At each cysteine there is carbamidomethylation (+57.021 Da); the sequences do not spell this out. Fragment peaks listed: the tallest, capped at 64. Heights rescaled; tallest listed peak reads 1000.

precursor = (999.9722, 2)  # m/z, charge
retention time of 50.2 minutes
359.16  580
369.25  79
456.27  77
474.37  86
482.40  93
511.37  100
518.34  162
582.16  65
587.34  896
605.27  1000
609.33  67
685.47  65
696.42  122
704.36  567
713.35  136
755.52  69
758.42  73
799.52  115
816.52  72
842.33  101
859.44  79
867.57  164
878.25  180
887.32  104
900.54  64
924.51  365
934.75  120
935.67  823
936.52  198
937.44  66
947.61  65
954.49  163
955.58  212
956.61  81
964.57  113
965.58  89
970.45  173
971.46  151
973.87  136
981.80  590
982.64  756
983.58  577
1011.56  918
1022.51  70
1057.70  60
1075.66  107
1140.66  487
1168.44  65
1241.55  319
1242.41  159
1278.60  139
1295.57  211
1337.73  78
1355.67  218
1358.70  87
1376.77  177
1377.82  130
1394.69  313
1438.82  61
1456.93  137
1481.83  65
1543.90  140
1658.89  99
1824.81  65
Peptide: ILNDSTNTESGYVSNQTR
Estimated confidence: 0.99
Calculated monoisotopic mass: 1997.9290 Da
Bond coverage: 12 of 17
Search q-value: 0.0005
Observed mass: 1997.930 Da
Order taken from the database: I1-N3, S5-T6, N15-T17
Marked peaks:
| m/z | ion |
|---|---|
| 456.27 | b4 |
| 518.34 | y4 |
| 587.34 | y5-H2O |
| 605.27 | y5 |
| 704.36 | y6 |
| 758.42 | b7 |
| 842.33 | b8-NH3 |
| 859.44 | b8 |
| 867.57 | y7 |
| 924.51 | y8 |
| 970.45 | b9-H2O |
| 1011.56 | y9 |
| 1057.70 | b10-H2O |
| 1075.66 | b10 |
| 1140.66 | y10 |
| 1241.55 | y11 |
| 1242.41 | y11 M+1 |
| 1278.60 | b12-NH3 |
| 1295.57 | b12 |
| 1337.73 | y12-H2O |
| 1355.67 | y12 |
| 1376.77 | b13-H2O |
| 1377.82 | b13-H2O M+1 |
| 1394.69 | b13 |
| 1438.82 | y13-H2O |
| 1481.83 | b14 |
| 1543.90 | y14 |
| 1658.89 | y15 |
| 1824.81 | b17 |

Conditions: Source species: Bacillus subtilis subsp. subtilis str. 168. The sample: strain: 168 trp+; material: cells; extract: trypsin digest; method: LTQ Orbitrap Elite, CID. Cleaved with trypsin. Fragmentation technique: CID. The fragment scans are low resolution (about ±0.5 m/z).